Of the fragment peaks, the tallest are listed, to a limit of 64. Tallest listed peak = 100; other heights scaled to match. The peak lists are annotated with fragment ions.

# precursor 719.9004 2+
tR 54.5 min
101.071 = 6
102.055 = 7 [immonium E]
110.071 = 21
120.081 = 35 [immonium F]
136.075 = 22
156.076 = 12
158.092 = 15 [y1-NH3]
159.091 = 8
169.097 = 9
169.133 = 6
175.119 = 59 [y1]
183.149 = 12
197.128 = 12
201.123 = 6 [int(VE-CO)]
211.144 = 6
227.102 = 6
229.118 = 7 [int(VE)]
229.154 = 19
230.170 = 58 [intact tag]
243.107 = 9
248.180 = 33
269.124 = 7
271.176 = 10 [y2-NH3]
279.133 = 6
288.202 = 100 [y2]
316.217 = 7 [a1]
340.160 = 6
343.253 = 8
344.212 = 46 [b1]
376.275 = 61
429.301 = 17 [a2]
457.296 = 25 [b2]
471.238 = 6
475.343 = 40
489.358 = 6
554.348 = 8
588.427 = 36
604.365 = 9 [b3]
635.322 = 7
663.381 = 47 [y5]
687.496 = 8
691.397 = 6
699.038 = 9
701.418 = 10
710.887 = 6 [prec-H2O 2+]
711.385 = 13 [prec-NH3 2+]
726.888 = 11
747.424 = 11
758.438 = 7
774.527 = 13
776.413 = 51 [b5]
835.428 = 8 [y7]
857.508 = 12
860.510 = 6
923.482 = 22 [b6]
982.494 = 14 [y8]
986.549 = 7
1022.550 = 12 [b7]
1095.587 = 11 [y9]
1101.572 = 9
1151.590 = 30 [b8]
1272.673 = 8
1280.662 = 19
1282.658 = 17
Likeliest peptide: (+229.16)-NIFGDFVEIR
Estimated confidence: 0.99
Modified residues: a TMT 6/10/11-plex tag on the N-terminus
Elemental formula: C64[13C]4H104N15[15N]O18
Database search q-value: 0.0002
Source protein: Pyruvate:ferredoxin oxidoreductase (nifJ, A0ABX6NC80)
Residues: 50-59
Observed mass: 1437.786 Da
Order not shown by the fragments: G4-D5

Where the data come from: organism=Oceanidesulfovibrio marinus. Recorded for this sample: run type: fraction series; strain: CS1; material: cells. The proteins had been digested by trypsin. MS/MS on Q Exactive Plus, fragmentation by HCD.